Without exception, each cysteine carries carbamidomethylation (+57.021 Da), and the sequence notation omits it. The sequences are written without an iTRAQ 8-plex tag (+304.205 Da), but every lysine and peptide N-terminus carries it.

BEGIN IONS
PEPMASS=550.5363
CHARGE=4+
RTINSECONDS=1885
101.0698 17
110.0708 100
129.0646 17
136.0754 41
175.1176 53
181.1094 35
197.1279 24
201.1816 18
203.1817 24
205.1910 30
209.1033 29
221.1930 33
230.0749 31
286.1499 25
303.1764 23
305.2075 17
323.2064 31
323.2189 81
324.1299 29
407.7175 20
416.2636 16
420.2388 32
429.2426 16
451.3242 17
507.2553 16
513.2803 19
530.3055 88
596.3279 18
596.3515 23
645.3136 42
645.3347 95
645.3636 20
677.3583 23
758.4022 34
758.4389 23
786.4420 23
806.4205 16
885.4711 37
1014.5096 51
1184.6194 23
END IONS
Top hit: HADSVAELGEQIDNLQR (99%)
Mods: only the fixed ones
Chemical formula: C85[13C]7H151N28[15N]O33
Intensity explained: 48%
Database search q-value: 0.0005
Assignments: y1 +R = 175.1176, y2 +Q = 303.1764, y3 +L = 416.2636, y4 +N = 530.3055, y5 +D = 645.3347, y6 +I = 758.4022, b5^2+ = 407.7175, b6 +A = 885.4711, b7 +E = 1014.5096, b9 +LG = 1184.6194, y2-NH3 = 286.1499, y4-NH3 = 513.2803, internal-DN = 230.0749, imm. Q = 101.0698, imm. H = 110.0708

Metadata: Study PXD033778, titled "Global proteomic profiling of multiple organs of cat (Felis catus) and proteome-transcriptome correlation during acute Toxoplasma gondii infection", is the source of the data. Sample origin: Felis catus. Recorded for this sample: time: 7 days post-infection. Enzyme: trypsin. The data come from TripleTOF 5600.